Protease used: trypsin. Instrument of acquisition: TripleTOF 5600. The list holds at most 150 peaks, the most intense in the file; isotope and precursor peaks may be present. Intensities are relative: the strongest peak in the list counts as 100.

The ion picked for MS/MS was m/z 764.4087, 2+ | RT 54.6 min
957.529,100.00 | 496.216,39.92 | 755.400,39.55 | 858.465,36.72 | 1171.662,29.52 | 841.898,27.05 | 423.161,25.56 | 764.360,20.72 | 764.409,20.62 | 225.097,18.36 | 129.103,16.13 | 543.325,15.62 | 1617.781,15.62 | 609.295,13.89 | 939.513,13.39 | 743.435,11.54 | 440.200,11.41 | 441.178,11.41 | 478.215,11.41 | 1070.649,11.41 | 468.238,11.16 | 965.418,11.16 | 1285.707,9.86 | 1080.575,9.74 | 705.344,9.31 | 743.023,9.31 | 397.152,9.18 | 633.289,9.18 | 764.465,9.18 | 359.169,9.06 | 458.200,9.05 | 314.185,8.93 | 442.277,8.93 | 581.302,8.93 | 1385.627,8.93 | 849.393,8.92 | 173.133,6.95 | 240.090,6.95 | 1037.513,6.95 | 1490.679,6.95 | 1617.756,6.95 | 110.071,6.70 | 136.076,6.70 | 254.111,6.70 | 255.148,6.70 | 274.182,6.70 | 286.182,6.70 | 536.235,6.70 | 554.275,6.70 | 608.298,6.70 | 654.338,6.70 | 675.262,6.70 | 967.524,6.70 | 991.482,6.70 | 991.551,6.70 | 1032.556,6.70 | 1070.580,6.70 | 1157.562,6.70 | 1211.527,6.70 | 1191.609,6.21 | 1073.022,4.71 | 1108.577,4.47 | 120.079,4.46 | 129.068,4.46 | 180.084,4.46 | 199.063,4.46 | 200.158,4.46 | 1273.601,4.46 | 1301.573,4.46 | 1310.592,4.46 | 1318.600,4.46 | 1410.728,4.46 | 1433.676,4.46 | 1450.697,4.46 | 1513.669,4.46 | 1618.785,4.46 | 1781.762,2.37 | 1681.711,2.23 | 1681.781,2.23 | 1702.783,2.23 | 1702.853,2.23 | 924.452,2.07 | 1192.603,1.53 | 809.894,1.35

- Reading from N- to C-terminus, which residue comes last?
  Residue: arginine (R).

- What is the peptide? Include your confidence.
  QNNTIVDTVLSAPR (secure, 99%)

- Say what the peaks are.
  957.529  y9
755.400  p-H2O++
858.465  y8
1171.662  y11
764.409  p++
225.097  b2-H2O
543.325  y5
939.513  y9-H2O
743.435  y7
441.178  b4-NH3
1285.707  y12
1080.575  b10-H2O
458.200  b4
255.148  y2-NH3

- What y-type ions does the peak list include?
  y5, y7, y8, y9, y11 and y12.

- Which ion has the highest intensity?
  The peak at m/z 957.529 is y9: the last 9 residues (VDTVLSAPR), charge 1+.

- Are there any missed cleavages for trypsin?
  No missed sites.

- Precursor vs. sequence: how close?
  The m/z calculates to 764.4099, so the error is -1.6 ppm.